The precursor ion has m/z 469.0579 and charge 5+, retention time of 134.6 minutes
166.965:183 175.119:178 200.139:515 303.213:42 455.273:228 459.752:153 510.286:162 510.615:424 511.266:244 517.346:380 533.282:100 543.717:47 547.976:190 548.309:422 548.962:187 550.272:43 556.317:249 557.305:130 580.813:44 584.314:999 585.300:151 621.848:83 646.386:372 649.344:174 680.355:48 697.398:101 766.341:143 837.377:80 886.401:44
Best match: ARLNELLAYHTGQDLETIKR
ID confidence: 99%
Modifications: none | Elemental formula: C102H169N31O32 | Monoisotopic mass: 2340.2550 Da | Intensity explained: 61% | Backbone bonds with an ion: 10 of 19 | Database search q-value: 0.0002 | Taxon: Pseudomonas putida | Neutral mass: 2340.253 Da
Interpreted peaks:
mz,ion
584.314,b5
200.139,y3-NH3^2
517.346,y4
646.386,y5
556.317,a5
511.266,y13^3
455.273,b4
548.962,y14^3
175.119,y1
649.344,y11^2
697.398,b6
680.355,b18^3
580.813,y10^2
303.213,y2

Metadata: Sample organism: Pseudomonas putida KT2440. Recorded for this sample: strain: PaW85 (KT2440 isogenic); material: whole cells; genotype: rluA deletion; medium: M9 glucose + casamino acids; time: mid-log phase. The protein sample was treated with trypsin for digestion. Data acquired on LTQ Orbitrap XL.